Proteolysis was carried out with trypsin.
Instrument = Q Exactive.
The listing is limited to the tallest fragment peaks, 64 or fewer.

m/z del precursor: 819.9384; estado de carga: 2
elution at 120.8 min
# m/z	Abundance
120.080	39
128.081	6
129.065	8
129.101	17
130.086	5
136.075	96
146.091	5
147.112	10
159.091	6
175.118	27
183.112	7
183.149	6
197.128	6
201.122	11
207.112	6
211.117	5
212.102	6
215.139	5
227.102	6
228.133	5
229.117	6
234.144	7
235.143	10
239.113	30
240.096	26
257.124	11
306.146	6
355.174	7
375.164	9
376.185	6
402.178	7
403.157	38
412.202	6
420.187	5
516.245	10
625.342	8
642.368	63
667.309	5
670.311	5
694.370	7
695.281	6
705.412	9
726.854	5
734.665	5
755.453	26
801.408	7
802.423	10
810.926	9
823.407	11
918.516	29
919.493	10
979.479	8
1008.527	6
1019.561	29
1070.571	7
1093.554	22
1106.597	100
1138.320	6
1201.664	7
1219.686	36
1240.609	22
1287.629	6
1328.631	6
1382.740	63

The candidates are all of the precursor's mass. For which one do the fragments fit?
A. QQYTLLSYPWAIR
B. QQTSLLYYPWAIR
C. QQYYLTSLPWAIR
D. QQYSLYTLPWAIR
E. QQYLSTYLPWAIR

QQYLSTYLPWAIR, listed as E. Looking at matched b and y ions, we get 6 for A, 4 for B, 7 for C, 8 for D and 10 for E.

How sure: 99%
Peak labels:
m/z 175.118: y1
m/z 642.368: y5
m/z 755.453: y6
m/z 918.516: y7
m/z 1019.561: y8
m/z 1106.597: y9
m/z 1219.686: y10
m/z 1382.740: y11
m/z 257.124: b2
m/z 420.187: b3
m/z 625.342: y5-NH3
m/z 1201.664: y10-H2O
m/z 239.113: b2-H2O
m/z 240.096: b2-NH3
m/z 402.178: b3-H2O
m/z 403.157: b3-NH3
m/z 516.245: b4-NH3
m/z 979.479: b8-H2O
m/z 810.926: prec-H2O(2+)
m/z 183.112: int. LS-H2O
m/z 201.122: int. LS
m/z 355.174: int. PWA
m/z 136.075: Imm-Y
m/z 159.091: Imm-W